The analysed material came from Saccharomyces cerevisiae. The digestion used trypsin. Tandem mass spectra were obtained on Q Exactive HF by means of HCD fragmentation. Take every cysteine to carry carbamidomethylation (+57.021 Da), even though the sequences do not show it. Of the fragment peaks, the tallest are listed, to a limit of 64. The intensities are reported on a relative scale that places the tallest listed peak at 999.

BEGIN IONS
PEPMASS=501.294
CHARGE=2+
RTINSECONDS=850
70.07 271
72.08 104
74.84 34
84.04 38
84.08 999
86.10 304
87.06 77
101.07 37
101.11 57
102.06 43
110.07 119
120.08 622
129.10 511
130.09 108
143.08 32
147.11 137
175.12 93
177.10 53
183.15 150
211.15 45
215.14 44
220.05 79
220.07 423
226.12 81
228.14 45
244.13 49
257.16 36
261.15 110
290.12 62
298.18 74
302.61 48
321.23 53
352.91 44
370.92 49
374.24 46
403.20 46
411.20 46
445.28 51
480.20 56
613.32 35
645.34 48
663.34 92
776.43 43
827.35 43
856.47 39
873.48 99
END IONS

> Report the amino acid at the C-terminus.
That is lysine (K).

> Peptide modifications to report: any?
No, none.

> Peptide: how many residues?
The peptide is 9 residues long.

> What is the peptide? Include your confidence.
KPLSMALNK
Chance of being right: 99%

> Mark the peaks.
y1+ +K = 147.11 | y2+ +N = 261.15 | y3+ +L = 374.24 | y4+ +A = 445.28 | y6+ +SM = 663.34 | y7+ +L = 776.43 | y8+ +P = 873.48 | y1-H2O+ = 129.10 | y1-NH3+ = 130.09 | y2-NH3+ = 244.13 | y6-H2O+ = 645.34 | y8-NH3+ = 856.47 | b3-H2O+ = 321.23 | a1+ = 101.11 | internal SMA = 290.12 | internal PLS = 298.18 | imm. P = 70.07 | imm. K-NH3 = 84.08 | imm. L/I = 86.10 | imm. N = 87.06